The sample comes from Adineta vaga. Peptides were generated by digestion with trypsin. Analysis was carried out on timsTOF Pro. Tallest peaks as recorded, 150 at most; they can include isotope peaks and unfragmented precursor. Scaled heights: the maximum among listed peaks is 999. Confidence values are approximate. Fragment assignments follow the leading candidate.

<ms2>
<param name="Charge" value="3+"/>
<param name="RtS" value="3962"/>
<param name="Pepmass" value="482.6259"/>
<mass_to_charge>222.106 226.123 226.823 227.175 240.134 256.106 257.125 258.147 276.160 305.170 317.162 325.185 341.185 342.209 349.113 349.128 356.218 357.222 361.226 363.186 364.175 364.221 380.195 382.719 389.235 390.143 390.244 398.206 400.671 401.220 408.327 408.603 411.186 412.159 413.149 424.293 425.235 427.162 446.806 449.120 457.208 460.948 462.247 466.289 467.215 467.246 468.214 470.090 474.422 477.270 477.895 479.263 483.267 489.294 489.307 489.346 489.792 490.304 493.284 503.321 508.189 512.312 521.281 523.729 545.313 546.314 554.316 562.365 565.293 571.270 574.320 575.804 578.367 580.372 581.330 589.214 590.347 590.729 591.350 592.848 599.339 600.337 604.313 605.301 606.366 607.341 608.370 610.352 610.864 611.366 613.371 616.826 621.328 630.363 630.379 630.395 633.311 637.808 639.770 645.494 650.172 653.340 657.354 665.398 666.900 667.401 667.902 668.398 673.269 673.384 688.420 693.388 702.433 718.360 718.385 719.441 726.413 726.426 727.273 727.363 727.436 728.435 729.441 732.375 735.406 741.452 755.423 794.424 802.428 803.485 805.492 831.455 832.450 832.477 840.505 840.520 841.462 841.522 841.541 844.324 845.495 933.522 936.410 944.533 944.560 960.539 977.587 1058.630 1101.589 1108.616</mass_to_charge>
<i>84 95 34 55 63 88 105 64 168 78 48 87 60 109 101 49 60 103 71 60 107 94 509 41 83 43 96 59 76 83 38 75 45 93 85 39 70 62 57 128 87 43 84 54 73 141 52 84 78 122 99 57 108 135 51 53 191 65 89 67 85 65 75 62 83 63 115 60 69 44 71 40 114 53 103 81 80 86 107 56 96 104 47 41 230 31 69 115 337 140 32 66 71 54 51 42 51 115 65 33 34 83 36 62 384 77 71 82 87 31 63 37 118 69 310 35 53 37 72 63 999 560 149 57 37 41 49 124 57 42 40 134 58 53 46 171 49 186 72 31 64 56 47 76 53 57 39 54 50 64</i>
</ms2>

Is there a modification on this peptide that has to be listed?
None.

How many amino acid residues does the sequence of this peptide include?
Residues: 12.

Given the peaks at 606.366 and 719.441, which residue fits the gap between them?
Here the gap is 113.075, a match for leucine or isoleucine (L/I) with its residue mass of 113.084.

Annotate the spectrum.
  227.175 b2
  258.147 y2-H2O
  276.160 y2
  356.218 LIE internal
  364.221 y6++
  380.195 IEH internal
  389.235 y3
  489.294 y8++
  578.367 a5
  581.330 PQIIE internal
  606.366 b5
  610.352 y10++
  630.379 y5
  666.900 y11++
  667.401 y11++ iso1
  667.902 y11++ iso2
  668.398 y11++ iso3
  719.441 b6
  727.436 y6
  728.435 y6 iso1
  729.441 y6 iso2
  840.520 y7
  944.560 b8
  960.539 y8-NH3
  977.587 y8

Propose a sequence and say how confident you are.
LLIEHLPQIIEK
Reliability: fairly confident
Runners-up: n/a

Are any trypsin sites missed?
There are none.

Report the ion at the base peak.
The peak at m/z 727.436 is y6: the last 6 residues (PQIIEK), charge 1+.